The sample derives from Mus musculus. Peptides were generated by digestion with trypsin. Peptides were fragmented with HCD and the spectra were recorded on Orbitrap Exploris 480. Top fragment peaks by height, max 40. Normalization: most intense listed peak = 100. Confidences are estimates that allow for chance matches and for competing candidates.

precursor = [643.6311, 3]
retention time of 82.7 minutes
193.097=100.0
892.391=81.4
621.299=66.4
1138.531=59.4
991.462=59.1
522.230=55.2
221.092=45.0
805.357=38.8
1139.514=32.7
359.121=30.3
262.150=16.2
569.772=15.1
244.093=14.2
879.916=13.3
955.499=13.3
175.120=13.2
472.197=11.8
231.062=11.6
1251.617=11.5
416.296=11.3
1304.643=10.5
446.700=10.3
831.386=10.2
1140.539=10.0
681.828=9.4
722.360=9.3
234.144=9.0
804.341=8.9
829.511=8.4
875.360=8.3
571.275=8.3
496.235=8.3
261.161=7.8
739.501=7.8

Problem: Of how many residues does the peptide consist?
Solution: 16 amino acid residues.

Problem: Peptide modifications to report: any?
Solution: No, none.

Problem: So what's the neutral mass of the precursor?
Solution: 1927.871 Da, calculated as (m/z − 1.00728) × 3.

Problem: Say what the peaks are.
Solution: y1 (175.12); a2 (193.10); b2 (221.09); int DD (231.06); int DQ (244.09); int LF (261.16); y2 (262.15); int DDQ (359.12); y7++ (446.70); y8++ (496.24); y9++ (569.77); y11-NH3++ (681.83); y6 (805.36); y7-NH3 (875.36); y7 (892.39); y8 (991.46); y9 (1138.53); y10 (1251.62)

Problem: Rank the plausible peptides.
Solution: GYVDDQLFVSYNHESR
Chance of being right: 99%

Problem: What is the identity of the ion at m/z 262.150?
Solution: m/z 262.150: y2, the last 2 residues (SR), charge 1+.

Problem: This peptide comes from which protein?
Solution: Hereditary hemochromatosis protein homolog (Hfe, P70387), residues 55 to 70 (shared; other genes: 1).

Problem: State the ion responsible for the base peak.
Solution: The signal at m/z 193.097 corresponds to a2, namely the first 2 residues (GY), charge 1+, minus CO.

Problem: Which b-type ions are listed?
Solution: b2.